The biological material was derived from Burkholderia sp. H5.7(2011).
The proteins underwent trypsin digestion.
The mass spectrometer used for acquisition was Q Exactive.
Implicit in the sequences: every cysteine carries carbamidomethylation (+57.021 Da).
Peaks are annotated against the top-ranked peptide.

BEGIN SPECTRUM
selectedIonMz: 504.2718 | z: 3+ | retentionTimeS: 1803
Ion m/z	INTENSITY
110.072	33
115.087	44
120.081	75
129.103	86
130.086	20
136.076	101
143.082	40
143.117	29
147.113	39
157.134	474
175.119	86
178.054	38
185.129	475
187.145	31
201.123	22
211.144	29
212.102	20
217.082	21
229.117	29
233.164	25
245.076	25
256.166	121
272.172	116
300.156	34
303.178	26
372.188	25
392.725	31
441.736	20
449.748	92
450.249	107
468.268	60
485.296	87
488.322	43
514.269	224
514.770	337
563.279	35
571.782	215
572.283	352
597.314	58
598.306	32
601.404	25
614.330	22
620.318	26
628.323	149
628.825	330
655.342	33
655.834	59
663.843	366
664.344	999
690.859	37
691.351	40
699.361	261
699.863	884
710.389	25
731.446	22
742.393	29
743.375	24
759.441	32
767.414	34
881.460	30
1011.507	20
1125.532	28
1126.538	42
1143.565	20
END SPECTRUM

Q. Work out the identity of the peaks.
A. 175.119 [y1]; 272.172 [y2]; 485.296 [y4]; 392.725 [y7(2+)]; 449.748 [y8(2+)]; 514.269 [y9(2+)]; 571.782 [y10(2+)]; 628.323 [y11(2+)]; 663.843 [y12(2+)]; 699.361 [y13(2+)]; 185.129 [b2]; 256.166 [b3]; 620.318 [b12(2+)]; 468.268 [y4-NH3]; 597.314 [y5-NH3]; 710.389 [y6-NH3]; 767.414 [y7-NH3]; 881.460 [y8-NH3]; 1125.532 [y10-NH3]; 157.134 [a2]; 115.087 [internal AA-CO]; 143.082 [internal AA]; 201.123 [internal ID-CO]; 217.082 [internal DE-CO]; 229.117 [internal ID]; 245.076 [internal DE]; 300.156 [internal AID]

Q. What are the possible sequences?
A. {"IAAIDENGLEGRPR": "99%"}

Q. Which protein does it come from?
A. LysM peptidoglycan-binding domain-containing protein (DF015_06850, A0AB74DCT3, Burkholderia ubonensis), residues 348 to 361 (other genes whose proteins hold it: 12).

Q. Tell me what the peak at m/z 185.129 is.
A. The peak at m/z 185.129 belongs to b2, i.e. the first 2 residues (IA), charge 1+.